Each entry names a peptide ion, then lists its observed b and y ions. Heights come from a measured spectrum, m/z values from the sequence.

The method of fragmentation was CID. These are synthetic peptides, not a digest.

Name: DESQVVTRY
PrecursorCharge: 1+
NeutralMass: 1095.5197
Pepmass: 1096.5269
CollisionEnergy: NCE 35
ms2:
- [981.500, 100, "y8"]
- [852.457, 56, "y7"]
- [915.453, 14, "b8"]
- [559.236, 7, "b5"]
- [460.167, 3, "b4"]
- [637.367, 2, "y5"]
- [765.425, 2, "y6"]
- [658.304, 2, "b6"]
- [439.230, 2, "y3"]
- [759.352, 2, "b7"]
- [538.298, 1, "y4"]
- [332.109, 1, "b3"]
- [338.182, 1, "y2"]

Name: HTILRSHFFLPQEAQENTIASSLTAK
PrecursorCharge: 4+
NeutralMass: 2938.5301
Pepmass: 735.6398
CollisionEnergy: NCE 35
ms2:
- [717.364, 100, "b18^3+"]
- [677.383, 61, "y7"]
- [602.653, 32, "b15^3+"]
- [778.738, 27, "b20^3+"]
- [606.346, 24, "y6"]
- [708.415, 23, "b6"]
- [790.467, 21, "y8"]
- [559.967, 21, "b14^3+"]
- [839.447, 20, "b14^2+"]
- [755.059, 19, "b19^3+"]
- [903.476, 16, "b15^2+"]
- [536.288, 14, "b13^3+"]
- [908.136, 13, "b24^3+"]
- [1025.019, 13, "b17^2+"]
- [967.997, 13, "b16^2+"]
- [803.928, 12, "b13^2+"]
- [626.851, 12, "b10^2+"]
- [1075.542, 11, "b18^2+"]
- [836.759, 11, "b22^3+"]
- [891.515, 11, "y9"]
- [874.454, 10, "b23^3+"]
- [519.314, 9, "y5"]
- [773.725, 8, "y21^3+"]
- [1005.557, 7, "y10"]
- [825.759, 6, "y22^3+"]
- [807.749, 6, "b21^3+"]
- [667.352, 6, "y13^2+"]
- [683.682, 6, "b17^3+"]
- [795.902, 6, "y15^2+"]
- [570.309, 5, "b9^2+"]
- [319.198, 5, "y3"]
- [432.282, 4, "y4"]
- [974.505, 4, "y18^2+"]
- [863.454, 4, "y23^3+"]
- [1134.600, 4, "y11"]
- [1116.568, 4, "y20^2+"]
- [931.815, 4, "b25^3+"]
- [844.429, 3, "y16^2+"]
- [493.274, 3, "b12^3+"]
- [621.383, 2, "b5"]
- [675.378, 2, "b11^2+"]
- [845.474, 2, "b7"]
- [900.971, 2, "y17^2+"]
- [901.148, 2, "y24^3+"]
- [503.282, 2, "y10^2+"]
- [1252.695, 2, "b10"]
- [423.241, 1, "b7^2+"]
- [446.261, 1, "y9^2+"]
- [311.195, 1, "b5^2+"]
- [239.114, 1, "b2"]
- [992.542, 1, "b8"]
- [1262.659, 1, "y12"]
- [339.195, 1, "y7^2+"]
- [739.407, 1, "b12^2+"]
- [282.496, 1, "b7^3+"]
- [1048.039, 1, "y19^2+"]
- [352.198, 1, "b3"]
- [418.237, 1, "b10^3+"]
- [260.160, 1, "y5^2+"]
- [1167.603, 1, "b20^2+"]
- [1401.743, 1, "y25^2+"]
- [218.150, 1, "y2"]
- [1254.635, 1, "b22^2+"]
- [450.587, 1, "b11^3+"]
- [233.145, 1, "b4^2+"]
- [1333.696, 1, "y13"]
- [331.519, 1, "b8^3+"]
- [1139.611, 1, "b9"]
- [236.810, 1, "b6^3+"]
- [465.282, 1, "b4"]
- [1311.177, 1, "b23^2+"]
- [1349.748, 1, "b11"]
- [1294.677, 1, "y23^2+"]
- [744.715, 1, "y20^3+"]
- [1606.849, 1, "b13"]
- [1361.701, 1, "b24^2+"]
- [207.799, 1, "b5^3+"]
- [1590.797, 1, "y15"]

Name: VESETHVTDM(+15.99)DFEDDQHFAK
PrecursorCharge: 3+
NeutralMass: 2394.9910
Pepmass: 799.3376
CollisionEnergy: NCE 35
ms2:
- [782.368, 100, "b7"]
- [989.432, 82, "y8"]
- [860.390, 82, "y7"]
- [568.754, 79, "y9^2+"]
- [745.363, 50, "y6"]
- [630.336, 47, "y5"]
- [630.756, 47, "b11^2+"]
- [1016.397, 46, "b17^2+"]
- [699.785, 45, "y11^2+"]
- [1089.932, 42, "b18^2+"]
- [998.443, 40, "b9"]
- [857.357, 39, "y14^2+"]
- [1260.505, 35, "b11"]
- [883.416, 28, "b8"]
- [883.839, 28, "b15^2+"]
- [976.410, 27, "y16^2+"]
- [365.218, 26, "y3"]
- [1136.501, 25, "y9"]
- [757.299, 23, "y12^2+"]
- [502.277, 23, "y4"]
- [683.299, 22, "b6"]
- [768.812, 21, "b13^2+"]
- [1251.528, 21, "y10"]
- [626.267, 18, "y10^2+"]
- [1040.931, 18, "y17^2+"]
- [495.220, 16, "y8^2+"]
- [704.290, 13, "b12^2+"]
- [430.698, 11, "y7^2+"]
- [1145.478, 11, "b10"]
- [373.185, 8, "y6^2+"]
- [826.325, 8, "b14^2+"]
- [807.822, 8, "y13^2+"]
- [1148.969, 8, "y19^2+"]
- [573.243, 7, "b10^2+"]
- [1614.638, 7, "y13"]
- [1407.573, 7, "b12"]
- [315.672, 6, "y5^2+"]
- [316.150, 6, "b3"]
- [445.193, 6, "b4"]
- [1398.563, 6, "y11"]
- [1536.616, 5, "b13"]
- [1651.643, 5, "b14"]
- [229.118, 4, "b2"]
- [546.241, 4, "b5"]
- [442.211, 3, "b8^2+"]
- [947.868, 2, "b16^2+"]
- [342.153, 2, "b6^2+"]
- [1766.670, 2, "b15"]
- [499.725, 2, "b9^2+"]
- [1713.706, 1, "y14"]
- [1894.728, 1, "b16"]
- [251.642, 1, "y4^2+"]
- [1850.765, 1, "y15"]

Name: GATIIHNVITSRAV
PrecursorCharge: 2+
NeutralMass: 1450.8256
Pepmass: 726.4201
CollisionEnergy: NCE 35
ms2:
- [996.559, 100, "y9"]
- [667.881, 66, "b13^2+"]
- [859.500, 65, "y8"]
- [646.388, 38, "y6"]
- [1109.643, 32, "y10"]
- [632.362, 30, "b12^2+"]
- [533.304, 29, "y5"]
- [498.783, 27, "y9^2+"]
- [593.341, 22, "b6"]
- [745.457, 20, "y7"]
- [919.536, 19, "b9"]
- [662.391, 19, "y12^2+"]
- [806.452, 19, "b8"]
- [555.325, 15, "y10^2+"]
- [611.867, 11, "y11^2+"]
- [707.383, 10, "b7"]
- [432.257, 9, "y4"]
- [343.198, 9, "b4"]
- [456.282, 5, "b5"]
- [1020.584, 5, "b10"]
- [345.224, 3, "y3"]
- [697.909, 3, "y13^2+"]
- [230.114, 3, "b3"]
- [1222.727, 2, "y11"]
- [1107.616, 2, "b11"]
- [554.311, 1, "b11^2+"]
- [1323.774, 1, "y12"]
- [354.195, 1, "b7^2+"]
- [460.272, 1, "b9^2+"]
- [1334.754, 1, "b13"]
- [430.253, 1, "y8^2+"]
- [373.232, 1, "y7^2+"]
- [403.730, 1, "b8^2+"]

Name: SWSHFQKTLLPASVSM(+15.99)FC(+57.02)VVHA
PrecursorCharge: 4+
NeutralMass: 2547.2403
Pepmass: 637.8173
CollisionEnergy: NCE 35
ms2:
- [791.922, 100, "b14^2+"]
- [732.350, 81, "y6"]
- [483.712, 81, "y8^2+"]
- [585.281, 75, "y5"]
- [908.956, 68, "b16^2+"]
- [614.827, 51, "b10^2+"]
- [557.295, 50, "b15^3+"]
- [606.307, 49, "b16^3+"]
- [742.388, 44, "b13^2+"]
- [708.673, 42, "b18^3+"]
- [558.285, 42, "b9^2+"]
- [835.438, 39, "b15^2+"]
- [533.246, 37, "y9^2+"]
- [592.644, 36, "y16^3+"]
- [774.719, 33, "b20^3+"]
- [612.281, 32, "y11^2+"]
- [425.251, 32, "y4"]
- [966.417, 30, "y8"]
- [655.329, 26, "b17^3+"]
- [879.385, 25, "y7"]
- [326.182, 23, "y3"]
- [773.337, 22, "b6"]
- [440.196, 21, "y7^2+"]
- [466.251, 20, "b12^3+"]
- [227.114, 19, "y2"]
- [528.284, 19, "b14^3+"]
- [982.490, 18, "b17^2+"]
- [698.872, 17, "b12^2+"]
- [495.261, 16, "b13^3+"]
- [820.405, 14, "b21^3+"]
- [498.210, 14, "b4"]
- [717.349, 13, "y13^2+"]
- [741.696, 12, "b19^3+"]
- [888.463, 11, "y16^2+"]
- [901.432, 11, "b7"]
- [684.353, 11, "y18^3+"]
- [442.572, 10, "b11^3+"]
- [1062.506, 9, "b18^2+"]
- [663.354, 9, "b11^2+"]
- [451.219, 8, "b7^2+"]
- [730.040, 8, "y19^3+"]
- [410.221, 8, "b10^3+"]
- [1112.040, 6, "b19^2+"]
- [249.608, 6, "b4^2+"]
- [1094.556, 5, "y19^2+"]
- [372.526, 5, "b9^3+"]
- [274.119, 5, "b2"]
- [301.149, 5, "b7^3+"]
- [293.144, 5, "y5^2+"]
- [387.172, 4, "b6^2+"]
- [952.492, 4, "y17^2+"]
- [361.151, 4, "b3"]
- [1230.104, 3, "b21^2+"]
- [213.129, 3, "y4^2+"]
- [645.278, 3, "b5"]
- [1002.479, 3, "b8"]
- [1228.647, 2, "b10"]
- [323.143, 2, "b5^2+"]
- [1161.574, 2, "b20^2+"]
- [1065.486, 2, "y9"]
- [1231.111, 1, "y21^2+"]
- [1152.518, 1, "y10"]
- [1223.555, 1, "y11"]
- [1115.563, 1, "b9"]
- [334.831, 1, "b8^3+"]
- [1396.737, 1, "b12"]
- [1138.072, 1, "y20^2+"]

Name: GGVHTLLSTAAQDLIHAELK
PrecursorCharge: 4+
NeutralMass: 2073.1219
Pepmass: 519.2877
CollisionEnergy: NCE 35
ms2:
- [569.317, 100, "y10^2+"]
- [604.835, 72, "y11^2+"]
- [460.277, 32, "y4"]
- [466.253, 29, "y13^3+"]
- [698.875, 26, "y13^2+"]
- [655.359, 26, "y12^2+"]
- [437.242, 21, "y12^3+"]
- [469.259, 20, "b10^2+"]
- [504.777, 15, "b11^2+"]
- [678.393, 15, "b7"]
- [533.798, 14, "y9^2+"]
- [403.559, 13, "y11^3+"]
- [339.700, 13, "b7^2+"]
- [469.769, 12, "y8^2+"]
- [433.740, 9, "b9^2+"]
- [260.197, 8, "y2"]
- [383.216, 7, "b8^2+"]
- [765.425, 7, "b8"]
- [379.880, 6, "y10^3+"]
- [503.947, 6, "y14^3+"]
- [755.417, 5, "y14^2+"]
- [452.225, 5, "b5"]
- [412.255, 4, "y7^2+"]
- [565.309, 4, "b6"]
- [866.473, 3, "b9"]
- [351.178, 2, "b4"]
- [283.158, 2, "b6^2+"]
- [597.336, 2, "y5"]
- [389.239, 1, "y3"]
- [356.201, 1, "y9^3+"]
- [682.862, 1, "b14^2+"]
- [299.171, 1, "y5^2+"]
- [710.420, 1, "y6"]
- [538.958, 1, "b16^3+"]
- [938.531, 1, "y8"]
- [626.320, 1, "b13^2+"]
- [673.041, 1, "y19^3+"]
- [739.404, 1, "b15^2+"]
- [937.510, 1, "b10"]
- [643.346, 1, "b19^3+"]
- [237.478, 1, "y6^3+"]
- [575.324, 1, "y16^3+"]
- [562.637, 1, "b17^3+"]
- [823.504, 1, "y7"]
- [1008.547, 1, "b11"]
- [862.483, 1, "y16^2+"]
- [214.119, 1, "b3"]
- [907.973, 1, "b18^2+"]
- [195.123, 1, "y3^2+"]
- [176.092, 1, "b4^2+"]
- [147.113, 1, "y1"]
- [843.452, 1, "b17^2+"]
- [964.515, 1, "b19^2+"]
- [1137.626, 1, "y10"]

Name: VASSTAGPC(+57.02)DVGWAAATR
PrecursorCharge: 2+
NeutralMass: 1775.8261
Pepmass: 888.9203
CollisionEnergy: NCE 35
ms2:
- [1260.579, 100, "y12"]
- [1203.557, 61, "y11"]
- [732.379, 52, "y7"]
- [489.278, 36, "y5"]
- [1331.616, 30, "y13"]
- [803.868, 24, "y16^2+"]
- [418.241, 24, "y4"]
- [831.367, 24, "b9"]
- [831.447, 24, "y8"]
- [347.204, 15, "y3"]
- [946.393, 14, "b10"]
- [946.474, 14, "y9"]
- [1045.462, 13, "b11"]
- [760.352, 12, "y15^2+"]
- [517.262, 11, "b6"]
- [1288.563, 11, "b13"]
- [1359.600, 9, "b14"]
- [1430.637, 9, "b15"]
- [675.357, 8, "y6"]
- [1432.664, 8, "y14"]
- [602.282, 7, "y11^2+"]
- [630.793, 7, "y12^2+"]
- [574.283, 6, "b7"]
- [716.836, 6, "y14^2+"]
- [276.167, 6, "y2"]
- [839.386, 6, "y17^2+"]
- [446.225, 5, "b5"]
- [1501.674, 5, "b16"]
- [666.312, 4, "y13^2+"]
- [1602.722, 4, "b17"]
- [1102.483, 2, "b12"]
- [258.145, 2, "b3"]
- [1519.696, 1, "y15"]
- [1106.505, 1, "y10"]
- [671.336, 1, "b8"]
- [1606.728, 1, "y16"]
- [553.756, 1, "y10^2+"]
- [345.177, 1, "b4"]

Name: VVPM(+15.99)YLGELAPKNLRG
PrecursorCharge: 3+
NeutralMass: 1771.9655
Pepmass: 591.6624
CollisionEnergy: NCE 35
ms2:
- [787.922, 100, "y14^2+"]
- [199.144, 3, "b2"]
- [665.878, 1, "y12^2+"]
- [434.772, 1, "y8^2+"]
- [527.804, 1, "y10^2+"]
- [868.536, 1, "y8"]
- [739.395, 1, "y13^2+"]
- [378.230, 1, "y7^2+"]
- [837.456, 1, "y15^2+"]
- [459.267, 1, "y4"]
- [684.415, 1, "y6"]
- [584.346, 1, "y11^2+"]
- [719.380, 1, "b6"]
- [342.711, 1, "y6^2+"]
- [657.860, 1, "b12^2+"]
- [1018.528, 1, "b9"]
- [606.296, 1, "b5"]
- [443.232, 1, "b4"]
- [230.137, 1, "y4^2+"]
- [173.116, 1, "y3^2+"]
- [905.444, 1, "b8"]
- [776.401, 1, "b7"]
- [296.197, 1, "b3"]
- [345.224, 1, "y3"]
- [1089.565, 1, "b10"]
- [587.362, 1, "y5"]
- [849.474, 1, "b15^2+"]
- [1054.600, 1, "y10"]
- [997.579, 1, "y9"]
- [294.185, 1, "y5^2+"]
- [771.423, 1, "b14^2+"]

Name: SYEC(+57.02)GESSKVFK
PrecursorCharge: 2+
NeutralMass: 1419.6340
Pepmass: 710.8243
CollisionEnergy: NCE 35
ms2:
- [881.473, 100, "y8"]
- [1041.503, 91, "y9"]
- [597.197, 75, "b5"]
- [585.777, 75, "y10^2+"]
- [695.409, 64, "y6"]
- [1127.467, 49, "b10"]
- [521.255, 48, "y9^2+"]
- [521.345, 48, "y4"]
- [1170.546, 45, "y10"]
- [1274.536, 31, "b11"]
- [294.181, 30, "y2"]
- [393.250, 27, "y3"]
- [667.308, 26, "y11^2+"]
- [251.103, 22, "b2"]
- [824.451, 21, "y7"]
- [608.377, 18, "y5"]
- [380.145, 13, "b3"]
- [1028.399, 12, "b9"]
- [540.176, 7, "b4"]
- [726.240, 6, "b6"]
- [900.304, 4, "b8"]
- [813.272, 4, "b7"]
- [564.237, 3, "b10^2+"]
- [441.240, 2, "y8^2+"]
- [348.208, 1, "y6^2+"]
- [514.703, 1, "b9^2+"]
- [412.729, 1, "y7^2+"]
- [1333.609, 1, "y11"]